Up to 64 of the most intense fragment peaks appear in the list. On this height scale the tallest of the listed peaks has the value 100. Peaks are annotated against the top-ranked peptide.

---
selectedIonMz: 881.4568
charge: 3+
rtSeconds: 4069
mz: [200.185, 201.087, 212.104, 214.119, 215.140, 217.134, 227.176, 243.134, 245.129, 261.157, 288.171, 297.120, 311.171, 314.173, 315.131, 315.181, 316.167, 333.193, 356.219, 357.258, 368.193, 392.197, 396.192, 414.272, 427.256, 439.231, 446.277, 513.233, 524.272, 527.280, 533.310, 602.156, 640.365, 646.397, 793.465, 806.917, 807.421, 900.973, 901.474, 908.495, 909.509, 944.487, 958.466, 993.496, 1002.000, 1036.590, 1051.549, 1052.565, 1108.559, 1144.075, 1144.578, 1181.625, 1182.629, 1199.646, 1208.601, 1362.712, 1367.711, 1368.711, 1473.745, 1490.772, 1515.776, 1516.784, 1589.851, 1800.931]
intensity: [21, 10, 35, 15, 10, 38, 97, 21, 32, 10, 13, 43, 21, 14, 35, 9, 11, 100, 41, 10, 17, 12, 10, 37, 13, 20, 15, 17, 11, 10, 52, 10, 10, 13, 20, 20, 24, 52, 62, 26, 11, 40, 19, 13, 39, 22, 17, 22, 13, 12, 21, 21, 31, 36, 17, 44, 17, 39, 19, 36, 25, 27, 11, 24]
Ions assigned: 201.087: internal EA | 212.104: internal PN | 214.119: internal NV | 215.140: internal IE-CO | 227.176: b2 | 243.134: internal IE | 297.120: internal EAN-H2O | 311.171: internal PNV | 314.173: internal IEA | 315.131: internal EAN | 315.181: y2-H2O | 316.167: y2-NH3 | 333.193: y2 | 356.219: b3 | 427.256: b4 | 439.231: internal PNVQ | 446.277: y3 | 524.272: b5-NH3 | 533.310: y4 | 640.365: b6 | 646.397: y5 | 793.465: y6 | 900.973: y14²⁺ | 901.474: y14²⁺+i | 908.495: y7 | 944.487: y15²⁺ | 993.496: y16-NH3²⁺ | 1002.000: y16²⁺ | 1036.590: y8 | 1108.559: y18²⁺ | 1144.075: y19²⁺ | 1144.578: y19²⁺+i | 1182.629: y9-NH3 | 1199.646: y9 | 1208.601: y20²⁺ | 1362.712: y10 | 1473.745: y11-NH3 | 1490.772: y11 | 1589.851: y12 | 1800.931: y14
Possible sequences:
#1 LIEANVDSPNVQYYKDFISIWK | 0.99
Modified residues: none
Formula: C124H184N28O36
Calculated monoisotopic mass: 2641.3428 Da
Intensity explained: 70%
Backbone bonds with an ion: 17 of 21
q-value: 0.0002
Observed mass: 2641.349 Da
Order taken from the database: N5-V6, P9-N10, W21-K22

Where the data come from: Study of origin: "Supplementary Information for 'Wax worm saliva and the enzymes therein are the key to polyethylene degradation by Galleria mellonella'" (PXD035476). The biological source of the sample is Galleria mellonella. Cleavage enzyme: trypsin. Run on Q Exactive HF.